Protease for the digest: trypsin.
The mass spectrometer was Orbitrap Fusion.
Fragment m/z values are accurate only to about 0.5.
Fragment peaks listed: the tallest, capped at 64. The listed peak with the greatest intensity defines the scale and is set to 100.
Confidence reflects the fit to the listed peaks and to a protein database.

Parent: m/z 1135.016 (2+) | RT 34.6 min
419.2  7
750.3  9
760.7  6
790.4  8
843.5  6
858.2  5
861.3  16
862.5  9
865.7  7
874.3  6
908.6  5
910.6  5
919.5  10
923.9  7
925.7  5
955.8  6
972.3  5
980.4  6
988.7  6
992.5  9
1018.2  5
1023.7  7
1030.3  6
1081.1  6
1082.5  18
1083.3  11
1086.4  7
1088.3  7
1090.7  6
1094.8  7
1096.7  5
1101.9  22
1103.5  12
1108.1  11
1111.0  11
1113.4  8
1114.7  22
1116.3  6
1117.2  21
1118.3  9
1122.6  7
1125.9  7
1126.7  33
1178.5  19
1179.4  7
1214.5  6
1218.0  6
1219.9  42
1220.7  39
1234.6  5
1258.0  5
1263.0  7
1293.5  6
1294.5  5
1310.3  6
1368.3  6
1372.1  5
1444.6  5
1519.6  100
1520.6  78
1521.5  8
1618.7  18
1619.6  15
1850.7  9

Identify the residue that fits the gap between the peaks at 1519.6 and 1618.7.
Measured gap 99.1 versus residue mass 99.1: a match to valine (V).

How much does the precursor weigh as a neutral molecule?
Computed: 2268.017 Da. Method: (m/z − 1.00728) × 2.

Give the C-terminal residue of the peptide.
That is arginine (R).

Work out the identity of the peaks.
419.2 → y3
750.3 → b6
790.4 → y6
861.3 → b14²⁺
874.3 → y14²⁺
919.5 → y7
923.9 → y15²⁺
1125.9 → parent-H2O²⁺
1178.5 → y9
1179.4 → y9 isotope
1293.5 → y10
1294.5 → y10 isotope
1519.6 → y12
1520.6 → y12 isotope
1618.7 → y13
1619.6 → y13 isotope
1850.7 → b15

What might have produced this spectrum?
C[+57.0215]FDVEVPEDMKEELEPFR
Certainty: 99%
Competing matches: none

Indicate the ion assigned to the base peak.
Assignment for m/z 1519.6: y12, i.e. the last 12 residues (PEDMKEELEPFR), charge 1+.